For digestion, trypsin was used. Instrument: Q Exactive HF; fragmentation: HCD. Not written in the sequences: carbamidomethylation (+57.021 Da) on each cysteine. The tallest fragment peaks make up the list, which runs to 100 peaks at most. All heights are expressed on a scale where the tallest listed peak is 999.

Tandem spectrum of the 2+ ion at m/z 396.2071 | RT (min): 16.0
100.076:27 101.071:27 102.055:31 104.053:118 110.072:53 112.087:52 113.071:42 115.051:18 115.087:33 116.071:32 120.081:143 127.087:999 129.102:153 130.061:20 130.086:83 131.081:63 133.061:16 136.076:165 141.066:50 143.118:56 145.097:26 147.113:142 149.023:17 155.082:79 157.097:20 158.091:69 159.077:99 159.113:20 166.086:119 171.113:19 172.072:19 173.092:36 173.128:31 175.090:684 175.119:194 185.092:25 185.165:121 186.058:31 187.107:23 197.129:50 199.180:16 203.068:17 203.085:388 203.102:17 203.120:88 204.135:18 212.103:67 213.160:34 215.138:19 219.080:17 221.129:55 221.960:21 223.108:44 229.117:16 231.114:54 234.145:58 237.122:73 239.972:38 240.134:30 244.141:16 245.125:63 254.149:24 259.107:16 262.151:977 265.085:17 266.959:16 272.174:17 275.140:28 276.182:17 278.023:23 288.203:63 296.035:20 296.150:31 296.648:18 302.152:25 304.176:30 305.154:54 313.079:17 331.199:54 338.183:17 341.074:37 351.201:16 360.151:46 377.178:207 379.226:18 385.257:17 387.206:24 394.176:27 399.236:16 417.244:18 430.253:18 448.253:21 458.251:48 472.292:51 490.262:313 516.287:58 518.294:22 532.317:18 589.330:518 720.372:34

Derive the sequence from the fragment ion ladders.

The precursor m/z of 396.2071 at charge 2+ translates to a neutral mass of 790.400 Da.

Stepping through the y ions from the C-terminus, beginning from water plus a proton (19.018):
y1 175.119: +156.101 = R
y2 262.151: +87.032 = S
y3 377.178: +115.027 = D
y4 490.262: +113.084 = L/I
y5 589.330: +99.068 = V
y6 720.372: +131.042 = M
What remains between the final y ion and the whole peptide (MH+)? 71.03 = A

b fragments, read from the N-terminus, starting with one proton (1.007):
b2 203.085: +202.078 = possibly A + M, or D + S, or T + T (order not shown)
b3 302.152: +99.067 = V

Spectrum assigned to AMVIDSR (calc. 790.401 Da). The masses do not tell L from I, so that choice is not read from the ladders.

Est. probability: 99%
Matched peaks: 175.119 y1 | 262.151 y2 | 377.178 y3 | 490.262 y4 | 589.330 y5 | 720.372 y6 | 203.085 b2 | 302.152 b3 | 158.091 y1-NH3 | 244.141 y2-H2O | 245.125 y2-NH3 | 360.151 y3-NH3 | 237.122 y4-NH3 2+ | 175.090 a2 | 387.206 parent-H2O 2+ | 185.165 VI-CO internal | 203.120 MV-CO internal | 213.160 VI internal | 229.117 ID internal | 231.114 MV internal | 104.053 immonium M | 112.087 immonium R-NH3